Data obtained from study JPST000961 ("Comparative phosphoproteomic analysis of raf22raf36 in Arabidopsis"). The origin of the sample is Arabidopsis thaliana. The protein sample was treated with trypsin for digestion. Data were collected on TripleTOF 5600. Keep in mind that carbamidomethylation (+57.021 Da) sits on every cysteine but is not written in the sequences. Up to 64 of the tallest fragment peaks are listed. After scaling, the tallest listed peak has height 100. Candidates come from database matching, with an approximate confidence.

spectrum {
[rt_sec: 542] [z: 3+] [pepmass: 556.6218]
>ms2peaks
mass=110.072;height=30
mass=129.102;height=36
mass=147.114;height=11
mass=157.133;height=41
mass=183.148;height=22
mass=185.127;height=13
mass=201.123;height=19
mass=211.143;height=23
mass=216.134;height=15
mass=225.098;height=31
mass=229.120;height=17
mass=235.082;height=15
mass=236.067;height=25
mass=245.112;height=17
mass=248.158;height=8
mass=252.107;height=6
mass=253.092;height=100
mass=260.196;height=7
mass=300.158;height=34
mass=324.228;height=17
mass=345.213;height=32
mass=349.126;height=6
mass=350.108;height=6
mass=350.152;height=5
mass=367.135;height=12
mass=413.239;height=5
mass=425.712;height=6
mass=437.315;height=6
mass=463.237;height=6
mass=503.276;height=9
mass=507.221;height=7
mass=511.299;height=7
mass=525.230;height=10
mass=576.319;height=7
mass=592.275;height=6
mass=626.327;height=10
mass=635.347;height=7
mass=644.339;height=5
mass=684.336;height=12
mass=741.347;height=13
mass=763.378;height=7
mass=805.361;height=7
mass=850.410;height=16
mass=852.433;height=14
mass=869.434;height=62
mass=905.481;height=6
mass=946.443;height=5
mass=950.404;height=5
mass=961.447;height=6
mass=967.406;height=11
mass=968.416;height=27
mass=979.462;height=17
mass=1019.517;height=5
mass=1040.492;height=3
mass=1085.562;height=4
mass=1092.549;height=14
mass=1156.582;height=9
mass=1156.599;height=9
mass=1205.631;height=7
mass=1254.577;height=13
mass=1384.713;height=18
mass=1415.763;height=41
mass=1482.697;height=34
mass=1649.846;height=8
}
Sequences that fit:
1) DHPLLLESHDNHLK, 0.99
Modified residues: none | Monoisotopic mass: 1666.8427 Da | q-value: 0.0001 | Neutral mass: 1666.844 Da
Fragment assignments:
m/z 147.11: y1
m/z 260.20: y2
m/z 511.30: y4
m/z 626.33: y5
m/z 763.38: y6
m/z 850.41: y7
m/z 425.71: y7++
m/z 979.46: y8
m/z 1092.55: y9
m/z 1205.63: y10
m/z 1415.76: y12
m/z 253.09: b2
m/z 350.15: b3
m/z 463.24: b4
m/z 576.32: b5
m/z 905.48: b8
m/z 129.10: y1-H2O
m/z 961.45: y8-H2O
m/z 235.08: b2-H2O
m/z 1254.58: b11-NH3
m/z 225.10: a2
m/z 324.23: PLL internal
m/z 367.14: HDN internal
m/z 437.32: PLLL internal
m/z 110.07: immonium H